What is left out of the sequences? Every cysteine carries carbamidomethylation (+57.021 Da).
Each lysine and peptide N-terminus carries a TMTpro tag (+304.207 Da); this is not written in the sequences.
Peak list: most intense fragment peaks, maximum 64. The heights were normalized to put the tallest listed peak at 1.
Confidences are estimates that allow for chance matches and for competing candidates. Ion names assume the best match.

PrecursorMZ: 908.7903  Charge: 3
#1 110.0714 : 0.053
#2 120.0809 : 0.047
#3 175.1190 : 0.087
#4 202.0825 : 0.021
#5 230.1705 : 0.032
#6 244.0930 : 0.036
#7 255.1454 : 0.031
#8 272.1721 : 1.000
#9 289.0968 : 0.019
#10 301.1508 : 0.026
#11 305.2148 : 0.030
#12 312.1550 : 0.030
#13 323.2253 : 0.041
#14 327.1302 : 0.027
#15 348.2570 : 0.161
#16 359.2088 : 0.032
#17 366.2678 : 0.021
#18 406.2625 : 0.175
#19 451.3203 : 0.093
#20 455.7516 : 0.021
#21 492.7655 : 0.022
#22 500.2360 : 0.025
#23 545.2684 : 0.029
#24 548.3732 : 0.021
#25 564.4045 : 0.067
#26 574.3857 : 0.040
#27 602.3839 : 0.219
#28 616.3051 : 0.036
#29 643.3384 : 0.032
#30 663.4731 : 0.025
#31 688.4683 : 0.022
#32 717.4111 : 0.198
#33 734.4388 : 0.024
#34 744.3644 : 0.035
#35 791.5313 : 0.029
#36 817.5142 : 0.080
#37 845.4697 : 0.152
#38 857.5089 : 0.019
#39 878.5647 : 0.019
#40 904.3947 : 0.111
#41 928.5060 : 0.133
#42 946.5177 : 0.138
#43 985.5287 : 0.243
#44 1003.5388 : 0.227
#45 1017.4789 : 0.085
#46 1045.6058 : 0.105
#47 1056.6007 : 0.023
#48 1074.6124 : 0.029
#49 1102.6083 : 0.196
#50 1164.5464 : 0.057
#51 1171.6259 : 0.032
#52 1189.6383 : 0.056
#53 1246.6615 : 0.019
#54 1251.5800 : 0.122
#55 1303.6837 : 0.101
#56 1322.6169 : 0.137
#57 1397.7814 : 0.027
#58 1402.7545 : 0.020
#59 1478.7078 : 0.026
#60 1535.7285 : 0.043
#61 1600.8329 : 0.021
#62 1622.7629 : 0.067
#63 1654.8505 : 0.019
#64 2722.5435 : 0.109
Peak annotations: 175.1190 is y1; 272.1721 is y2; 545.2684 is y5; 616.3051 is y6; 744.3644 is y7; 904.3947 is y8; 1017.4789 is y9; 1164.5464 is y10; 1251.5800 is y11; 1322.6169 is y12; 1478.7078 is y14; 1535.7285 is y15; 1622.7629 is y16; 406.2625 is b1; 602.3839 is b3; 717.4111 is b4; 845.4697 is b5; 946.5177 is b6; 1003.5388 is b7; 1102.6083 is b8; 1189.6383 is b9; 1246.6615 is b10; 1303.6837 is b11; 1402.7545 is b12; 255.1454 is y2-17; 500.2360 is y9-18^2; 928.5060 is b6-18; 985.5287 is b7-18; 1171.6259 is b9-18; 574.3857 is a3; 1074.6124 is a8; 202.0825 is SGG internal; 244.0930 is DQ internal; 289.0968 is CQ internal; 301.1508 is QAT internal; 312.1550 is PVD internal; 120.0809 is F immonium; 305.2148 is cleaved tag
Assignment: TPVDQTGVSGGVASFICQATGDPR 0.99
Molecular formula: C109[13C]7H187N31[15N]2O40S
Calculated monoisotopic mass: 2723.3509 Da
Error: -0.7 ppm
Intensity explained: 78%
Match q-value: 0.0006
Taxon: Rattus norvegicus
Residues whose order the peaks leave open: P2-V3, T20-D22

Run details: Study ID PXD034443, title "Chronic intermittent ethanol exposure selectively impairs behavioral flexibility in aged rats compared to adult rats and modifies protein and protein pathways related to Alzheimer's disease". Taxon: Rattus norvegicus. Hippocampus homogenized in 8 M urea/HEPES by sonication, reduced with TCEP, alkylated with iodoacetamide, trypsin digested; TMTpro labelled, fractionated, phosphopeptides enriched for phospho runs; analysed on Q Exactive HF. Experimental condition: material: hippocampus; time: young adult (8 weeks old at start); tmt mix: ethanol gavage and water gavage rats; fraction: 3. Enzyme: trypsin. The experiment used Q Exactive HF as its mass spectrometer.